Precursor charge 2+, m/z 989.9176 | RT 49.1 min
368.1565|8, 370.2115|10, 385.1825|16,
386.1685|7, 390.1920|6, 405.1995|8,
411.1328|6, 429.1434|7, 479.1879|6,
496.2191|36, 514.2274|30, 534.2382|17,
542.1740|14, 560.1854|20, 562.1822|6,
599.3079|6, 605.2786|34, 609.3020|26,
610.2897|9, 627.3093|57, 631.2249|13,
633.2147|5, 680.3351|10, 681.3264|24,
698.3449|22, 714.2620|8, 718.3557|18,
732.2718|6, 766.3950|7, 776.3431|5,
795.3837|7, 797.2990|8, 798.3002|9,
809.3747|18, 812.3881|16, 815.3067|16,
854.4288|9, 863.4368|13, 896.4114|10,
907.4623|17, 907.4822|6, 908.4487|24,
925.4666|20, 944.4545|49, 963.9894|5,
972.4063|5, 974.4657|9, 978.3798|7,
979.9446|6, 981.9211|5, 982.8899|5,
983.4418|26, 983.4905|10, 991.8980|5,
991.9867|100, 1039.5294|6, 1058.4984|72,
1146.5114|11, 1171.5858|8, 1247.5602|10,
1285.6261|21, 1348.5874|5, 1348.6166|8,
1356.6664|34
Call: C(pyrocam)PSTMATTYSSGAYQDQK (moderate)
Measured neutral mass: 1977.821 Da
Peaks accounted for: 390.19 = y3+, 411.13 = b4-H2O+, 429.14 = b4+, 542.17 = b5-H2O+, 560.19 = b5+, 631.22 = b6+, 681.33 = y5+, 714.26 = b7-H2O+, 732.27 = b7+, 809.37 = y7+, 815.31 = b8-H2O+, 896.41 = y8+, 978.38 = b9-H2O+, 983.44 = y9+, 1146.51 = y10+, 1247.56 = y11+, 1348.59 = y12+

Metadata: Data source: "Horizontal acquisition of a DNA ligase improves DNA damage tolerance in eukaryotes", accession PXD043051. Taxonomy: Adineta vaga. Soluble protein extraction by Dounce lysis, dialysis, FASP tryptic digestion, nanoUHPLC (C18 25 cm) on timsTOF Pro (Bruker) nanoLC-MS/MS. The sample: material: whole animal soluble protein extract. The digesting enzyme was trypsin. The mass spectrometer used for acquisition was timsTOF Pro.